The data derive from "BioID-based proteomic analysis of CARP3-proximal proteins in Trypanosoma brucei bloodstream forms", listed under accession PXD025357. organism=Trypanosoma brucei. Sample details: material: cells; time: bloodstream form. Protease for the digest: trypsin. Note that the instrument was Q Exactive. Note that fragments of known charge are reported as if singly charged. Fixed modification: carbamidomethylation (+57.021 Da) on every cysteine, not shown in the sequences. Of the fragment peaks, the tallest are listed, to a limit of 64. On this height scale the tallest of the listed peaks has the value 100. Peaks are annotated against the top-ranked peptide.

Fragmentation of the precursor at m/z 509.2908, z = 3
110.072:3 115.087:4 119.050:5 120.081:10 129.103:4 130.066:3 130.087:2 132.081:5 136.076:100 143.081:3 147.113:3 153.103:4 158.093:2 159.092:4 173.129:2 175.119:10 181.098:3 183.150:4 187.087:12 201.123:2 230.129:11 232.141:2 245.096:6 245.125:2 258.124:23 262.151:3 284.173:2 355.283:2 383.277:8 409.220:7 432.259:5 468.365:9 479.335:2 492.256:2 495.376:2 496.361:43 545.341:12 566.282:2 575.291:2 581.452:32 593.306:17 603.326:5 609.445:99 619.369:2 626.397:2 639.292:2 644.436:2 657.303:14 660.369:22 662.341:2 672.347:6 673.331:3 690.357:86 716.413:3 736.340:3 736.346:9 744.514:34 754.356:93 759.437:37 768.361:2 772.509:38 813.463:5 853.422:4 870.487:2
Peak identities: 175.119 is y1 | 262.151 is y2 | 409.220 is y3 | 657.303 is y5 | 754.356 is y6 | 383.277 is b3 | 496.361 is b4 | 609.445 is b5 | 772.509 is b6 | 158.093 is y1-17 | 245.125 is y2-17 | 492.256 is y4-18 | 593.306 is y5-64 | 639.292 is y5-18 | 690.357 is y6-64 | 736.346 is y6-18 | 853.422 is y7-64 | 479.335 is b4-17 | 355.283 is a3 | 468.365 is a4 | 581.452 is a5 | 744.514 is a6 | 245.096 is internal PM[Oxidation] | 120.081 is imm F | 136.076 is imm Y
Possible identities:
- RLLILYPM[Oxidation]TFSR, probability 99%
PTMs: oxidation on M8
Chemical formula: C71H116N18O17S
Calculated monoisotopic mass: 1524.8487 Da
Cleavages seen: 8 of 11
Protein: Amidinotransferase (Tb04.2L9.440, Q581V1)
Protein positions: 104-115
Taxon: Trypanosoma brucei
Measured neutral mass: 1524.851 Da